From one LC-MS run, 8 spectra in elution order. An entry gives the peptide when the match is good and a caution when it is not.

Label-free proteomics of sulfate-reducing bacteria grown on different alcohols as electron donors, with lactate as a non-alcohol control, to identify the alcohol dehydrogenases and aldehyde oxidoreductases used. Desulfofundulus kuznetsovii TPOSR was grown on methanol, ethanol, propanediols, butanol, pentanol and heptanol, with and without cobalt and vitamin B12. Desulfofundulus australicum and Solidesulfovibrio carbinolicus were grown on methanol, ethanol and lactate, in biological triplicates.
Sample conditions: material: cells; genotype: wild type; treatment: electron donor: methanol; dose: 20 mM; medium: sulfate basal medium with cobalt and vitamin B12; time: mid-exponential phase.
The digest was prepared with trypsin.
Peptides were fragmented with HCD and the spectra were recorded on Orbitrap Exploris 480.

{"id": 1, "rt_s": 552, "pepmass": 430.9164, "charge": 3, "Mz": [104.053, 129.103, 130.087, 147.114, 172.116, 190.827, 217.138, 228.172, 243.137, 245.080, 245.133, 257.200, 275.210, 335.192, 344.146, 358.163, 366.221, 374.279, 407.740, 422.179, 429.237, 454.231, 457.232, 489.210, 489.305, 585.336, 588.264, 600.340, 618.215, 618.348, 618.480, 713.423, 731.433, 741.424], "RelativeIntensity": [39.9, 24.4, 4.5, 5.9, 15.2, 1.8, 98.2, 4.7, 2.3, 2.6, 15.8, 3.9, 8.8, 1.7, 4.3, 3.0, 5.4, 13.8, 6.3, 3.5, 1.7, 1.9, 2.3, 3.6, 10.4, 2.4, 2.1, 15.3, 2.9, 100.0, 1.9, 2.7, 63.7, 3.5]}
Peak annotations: 147.114: y1 +K, 245.133: y4++ +DNI, 618.348: b5, 731.433: b6 +L, 366.221: b6++, 129.103: y1-H2O, 130.087: y1-NH3, 600.340: b5-H2O, 713.423: b6-H2O
Proposed peptide: RRYAALADNIK (prob. 90%)
Backbone bonds with an ion: 4 of 10; Residues the ladder does not order: R1-A5, D8-I10

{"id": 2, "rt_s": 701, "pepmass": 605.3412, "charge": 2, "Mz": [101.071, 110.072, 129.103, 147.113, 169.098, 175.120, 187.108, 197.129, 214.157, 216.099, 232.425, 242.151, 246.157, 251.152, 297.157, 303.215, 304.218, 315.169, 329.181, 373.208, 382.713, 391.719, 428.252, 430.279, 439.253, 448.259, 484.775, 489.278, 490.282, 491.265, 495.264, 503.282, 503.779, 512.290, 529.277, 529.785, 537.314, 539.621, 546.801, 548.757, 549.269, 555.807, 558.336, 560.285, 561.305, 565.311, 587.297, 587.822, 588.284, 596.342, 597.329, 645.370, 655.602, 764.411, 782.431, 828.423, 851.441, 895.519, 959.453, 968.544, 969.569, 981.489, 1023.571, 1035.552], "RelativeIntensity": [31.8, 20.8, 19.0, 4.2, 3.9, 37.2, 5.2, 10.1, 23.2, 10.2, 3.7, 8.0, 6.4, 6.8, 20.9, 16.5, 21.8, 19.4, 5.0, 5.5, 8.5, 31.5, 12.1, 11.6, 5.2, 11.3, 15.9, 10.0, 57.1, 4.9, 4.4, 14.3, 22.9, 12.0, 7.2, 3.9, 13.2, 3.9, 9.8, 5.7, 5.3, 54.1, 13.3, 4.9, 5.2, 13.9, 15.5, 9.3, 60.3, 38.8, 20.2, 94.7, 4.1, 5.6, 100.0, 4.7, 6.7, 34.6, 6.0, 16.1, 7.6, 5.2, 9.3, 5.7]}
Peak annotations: 175.120: y1 +R, 246.157: y2 +A, 430.279: y4 +AL, 558.336: y5 +Q, 645.370: y6 +S, 782.431: y7 +H, 391.719: y7++, 895.519: y8 +L, 448.259: y8++, 1023.571: y9 +Q, 512.290: y9++, 555.807: y10++ +S, 187.108: b2 +VS, 315.169: b3 +Q, 428.252: b4 +L, 565.311: b5 +H, 851.441: b8 +SQA, 1035.552: b10 +LA, 764.411: y7-H2O, 382.713: y7-H2O++, 439.253: y8-H2O++, 503.282: y9-H2O++, 503.779: y9-NH3++, 546.801: y10-H2O++, 169.098: b2-H2O, 297.157: b3-H2O, 537.314: a5, 596.342: parent-H2O++, 214.157: internal QL-CO, 216.099: internal SQ, 242.151: internal QL, 251.152: internal LH, 329.181: internal SQL, 101.071: imm(Q), 110.072: imm(H)
Proposed peptide: VSQLHSQALAR (prob. 99%)
Backbone bonds with an ion: 10 of 10; Residues the ladder does not order: none

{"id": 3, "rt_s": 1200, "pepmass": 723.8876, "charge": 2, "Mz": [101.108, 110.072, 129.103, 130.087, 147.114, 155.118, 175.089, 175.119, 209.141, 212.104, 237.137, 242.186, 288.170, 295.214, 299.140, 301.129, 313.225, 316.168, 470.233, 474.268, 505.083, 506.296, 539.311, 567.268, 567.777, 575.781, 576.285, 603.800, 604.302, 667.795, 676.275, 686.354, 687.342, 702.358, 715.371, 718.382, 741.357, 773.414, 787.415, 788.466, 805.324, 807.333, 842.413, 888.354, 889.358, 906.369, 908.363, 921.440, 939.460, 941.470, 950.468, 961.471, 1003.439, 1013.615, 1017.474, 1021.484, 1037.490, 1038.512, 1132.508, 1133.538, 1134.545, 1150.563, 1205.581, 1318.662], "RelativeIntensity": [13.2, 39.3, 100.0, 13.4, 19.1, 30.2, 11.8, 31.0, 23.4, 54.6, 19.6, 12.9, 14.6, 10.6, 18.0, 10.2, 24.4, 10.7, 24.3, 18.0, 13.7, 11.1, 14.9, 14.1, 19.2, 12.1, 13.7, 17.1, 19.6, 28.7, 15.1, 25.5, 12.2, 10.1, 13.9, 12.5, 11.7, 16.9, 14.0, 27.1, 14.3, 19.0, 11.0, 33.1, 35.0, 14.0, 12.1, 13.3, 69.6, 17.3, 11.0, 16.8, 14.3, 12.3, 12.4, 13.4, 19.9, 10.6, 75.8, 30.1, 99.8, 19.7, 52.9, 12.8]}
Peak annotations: 175.119: y1 +R, 474.268: y4 +ALD, 686.354: y6 +PD, 950.468: y8 +YT, 1037.490: y9 +S, 1134.545: y10 +P, 567.777: y10++, 1205.581: y11 +A, 1318.662: y12 +I, 242.186: b2 +KI, 313.225: b3 +A, 295.214: b3-H2O, 101.108: a1, 715.371: parent-NH3++
Proposed peptide: KIAPSYTPDALDR (prob. 99%)
Backbone bonds with an ion: 8 of 12; Residues the ladder does not order: Y6-T7, P8-D9, A10-D12

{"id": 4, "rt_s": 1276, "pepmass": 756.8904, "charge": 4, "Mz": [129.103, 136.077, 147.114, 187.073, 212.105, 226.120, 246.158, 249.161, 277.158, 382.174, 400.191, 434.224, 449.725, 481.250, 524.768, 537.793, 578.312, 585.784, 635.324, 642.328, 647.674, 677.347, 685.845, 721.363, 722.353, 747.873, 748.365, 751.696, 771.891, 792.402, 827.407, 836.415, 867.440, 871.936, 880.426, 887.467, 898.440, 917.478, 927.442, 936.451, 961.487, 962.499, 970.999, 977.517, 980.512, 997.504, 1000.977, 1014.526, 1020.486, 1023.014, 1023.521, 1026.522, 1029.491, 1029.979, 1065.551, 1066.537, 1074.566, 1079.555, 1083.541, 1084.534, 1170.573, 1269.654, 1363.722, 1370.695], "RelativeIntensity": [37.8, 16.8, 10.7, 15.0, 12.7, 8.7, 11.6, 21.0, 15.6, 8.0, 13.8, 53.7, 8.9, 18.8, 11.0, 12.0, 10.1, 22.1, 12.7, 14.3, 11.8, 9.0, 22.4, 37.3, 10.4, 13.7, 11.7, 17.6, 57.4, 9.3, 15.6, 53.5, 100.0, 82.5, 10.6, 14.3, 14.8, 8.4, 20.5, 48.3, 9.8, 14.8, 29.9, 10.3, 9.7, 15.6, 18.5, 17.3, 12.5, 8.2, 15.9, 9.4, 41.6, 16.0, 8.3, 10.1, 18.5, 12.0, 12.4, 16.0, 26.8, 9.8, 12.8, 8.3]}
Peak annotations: 147.114: y1 +K, 642.328: y5, 867.440: y7 +PQ, 434.224: y7++, 970.999: y18++, 647.674: y18+++, 1014.526: y19++ +S, 277.158: b2 +IY, 898.440: b7, 449.725: b7++, 997.504: b8 +V, 1084.534: b9 +S, 1023.014: b19++, 1079.555: b20++ +I, 129.103: y1-H2O, 962.499: y18-NH3++, 880.426: b7-H2O, 1066.537: b9-H2O, 249.161: a2, 226.120: internal PAG, 578.312: internal PAGSHK, 136.077: imm(Y), 1023.521: b19++ isotope
Proposed peptide: IYYKNESVSPAGSHKPNTAIPQAFYNK (prob. 90%)
Backbone bonds with an ion: 8 of 26; Residues the ladder does not order: I1-Y2, Y3-S7, P10-A19, P21-Q22, A23-N26
Likely also present: GGVGEEAETATVSGPHAQFAEAR/3 at m/z 757.70, with 246.158: y2, 721.363: y6, 792.402: y7, 1026.522: y9, 1083.541: y10, 1170.573: y11, 1370.695: y13

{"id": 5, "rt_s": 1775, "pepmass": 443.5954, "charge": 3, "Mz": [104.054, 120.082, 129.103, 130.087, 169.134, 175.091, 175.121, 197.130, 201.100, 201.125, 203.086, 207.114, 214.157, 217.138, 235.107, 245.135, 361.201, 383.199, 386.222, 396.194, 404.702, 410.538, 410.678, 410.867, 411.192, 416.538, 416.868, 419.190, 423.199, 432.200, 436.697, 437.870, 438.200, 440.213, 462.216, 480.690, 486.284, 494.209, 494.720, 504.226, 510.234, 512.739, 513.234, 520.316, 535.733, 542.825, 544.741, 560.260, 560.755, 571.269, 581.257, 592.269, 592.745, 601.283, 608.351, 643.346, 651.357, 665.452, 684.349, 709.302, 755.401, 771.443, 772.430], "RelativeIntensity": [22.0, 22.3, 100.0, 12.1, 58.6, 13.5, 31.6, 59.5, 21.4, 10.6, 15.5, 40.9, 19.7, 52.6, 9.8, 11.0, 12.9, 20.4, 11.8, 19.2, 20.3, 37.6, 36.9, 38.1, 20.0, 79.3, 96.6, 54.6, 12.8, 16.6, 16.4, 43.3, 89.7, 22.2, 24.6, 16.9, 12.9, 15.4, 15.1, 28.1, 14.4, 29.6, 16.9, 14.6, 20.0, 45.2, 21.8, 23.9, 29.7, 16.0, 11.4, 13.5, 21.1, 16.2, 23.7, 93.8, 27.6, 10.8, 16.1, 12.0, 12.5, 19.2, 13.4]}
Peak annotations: 175.121: y1 +R, 643.346: y5, 771.443: y6 +K, 386.222: y6++, 486.284: y8++ +SL, 542.825: y9++ +L, 608.351: y10++ +M, 245.135: b2 +LM, 217.138: a2, 104.054: imm(M)
Proposed peptide: LMLSLKPLEER (prob. 99%)
Backbone bonds with an ion: 6 of 10; Residues the ladder does not order: S4-L5, P7-E10

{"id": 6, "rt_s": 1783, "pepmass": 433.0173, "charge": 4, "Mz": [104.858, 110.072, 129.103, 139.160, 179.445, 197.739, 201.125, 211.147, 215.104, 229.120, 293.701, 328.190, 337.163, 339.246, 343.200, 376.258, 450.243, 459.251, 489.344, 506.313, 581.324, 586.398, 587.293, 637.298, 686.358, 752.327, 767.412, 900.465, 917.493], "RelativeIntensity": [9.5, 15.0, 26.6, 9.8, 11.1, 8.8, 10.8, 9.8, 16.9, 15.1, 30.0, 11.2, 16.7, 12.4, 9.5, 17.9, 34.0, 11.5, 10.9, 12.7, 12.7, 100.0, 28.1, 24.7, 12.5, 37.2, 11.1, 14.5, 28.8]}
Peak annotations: 376.258: y3 +KTK, 489.344: y4 +I, 586.398: y5 +P, 293.701: y5++, 337.163: b3 +QAH, 917.493: b9, 459.251: b9++, 129.103: y1-H2O, 587.293: b6-NH3, 343.200: b7-H2O++, 900.465: b9-NH3, 450.243: b9-H2O++, 201.125: internal DL-CO, 211.147: internal LP, 215.104: internal VD, 229.120: internal DL, 328.190: internal VDL, 110.072: imm(H)
Proposed peptide: QAHPGLVVDLLPIKTK (prob. 90%)
Backbone bonds with an ion: 5 of 15; Residues the ladder does not order: Q1-H3, P4-D9, K14-K16

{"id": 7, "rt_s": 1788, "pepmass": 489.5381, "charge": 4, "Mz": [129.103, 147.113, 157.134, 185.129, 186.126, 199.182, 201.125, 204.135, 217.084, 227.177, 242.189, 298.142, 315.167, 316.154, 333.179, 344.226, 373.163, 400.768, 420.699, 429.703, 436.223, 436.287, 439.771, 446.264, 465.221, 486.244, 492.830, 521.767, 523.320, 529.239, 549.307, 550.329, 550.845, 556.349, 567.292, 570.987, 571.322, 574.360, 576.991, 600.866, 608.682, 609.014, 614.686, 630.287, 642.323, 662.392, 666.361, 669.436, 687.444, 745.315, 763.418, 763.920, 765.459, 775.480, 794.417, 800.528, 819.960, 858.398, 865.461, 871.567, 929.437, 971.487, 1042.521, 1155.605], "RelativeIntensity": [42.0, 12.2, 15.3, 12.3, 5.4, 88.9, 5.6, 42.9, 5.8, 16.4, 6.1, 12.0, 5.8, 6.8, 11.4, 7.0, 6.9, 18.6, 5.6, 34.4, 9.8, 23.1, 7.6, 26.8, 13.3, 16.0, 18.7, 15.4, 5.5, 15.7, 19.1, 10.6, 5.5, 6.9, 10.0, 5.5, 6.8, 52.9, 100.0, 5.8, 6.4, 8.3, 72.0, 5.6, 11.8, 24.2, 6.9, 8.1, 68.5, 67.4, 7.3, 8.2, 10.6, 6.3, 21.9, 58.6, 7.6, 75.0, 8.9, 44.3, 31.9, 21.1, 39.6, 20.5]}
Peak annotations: 147.113: y1 +K, 204.135: y2 +G, 333.179: y3 +E, 446.264: y4 +I, 574.360: y5 +K, 687.444: y6 +L, 344.226: y6++, 800.528: y7 +L, 400.768: y7++, 871.567: y8 +A, 436.287: y8++, 492.830: y9++ +L, 600.866: y11++ +TD, 576.991: y16+++, 614.686: y17+++ +I, 227.177: b2 +II, 971.487: b9, 486.244: b9++, 1155.605: b11 +LA, 129.103: y1-H2O, 186.126: y2-H2O, 315.167: y3-H2O, 316.154: y3-NH3, 556.349: y5-H2O, 669.436: y6-H2O, 199.182: a2, 217.084: internal TD, 242.189: internal LK
Proposed peptide: IIGRDAETDLALLKIEGK (prob. 99%)
Backbone bonds with an ion: 12 of 17; Residues the ladder does not order: G3-E7, T8-D9
Likely also present: IAGAVGFSTR/2 at m/z 489.77, with 185.129: b2, 567.292: y5, 666.361: y6, 794.417: y8, 865.461: y9

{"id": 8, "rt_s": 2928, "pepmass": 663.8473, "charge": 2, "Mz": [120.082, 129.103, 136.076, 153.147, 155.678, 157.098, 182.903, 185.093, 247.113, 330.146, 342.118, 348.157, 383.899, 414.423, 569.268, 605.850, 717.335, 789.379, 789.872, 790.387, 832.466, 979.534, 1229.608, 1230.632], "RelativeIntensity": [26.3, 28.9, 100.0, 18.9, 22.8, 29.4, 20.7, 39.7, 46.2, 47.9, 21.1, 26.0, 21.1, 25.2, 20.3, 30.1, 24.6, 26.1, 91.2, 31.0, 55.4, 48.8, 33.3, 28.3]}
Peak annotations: 979.534: y8, 348.157: b3 +VTM(+15.99), 330.146: b3-H2O
Proposed peptide: VTM(+15.99)HEPLTNLR (prob. 60%)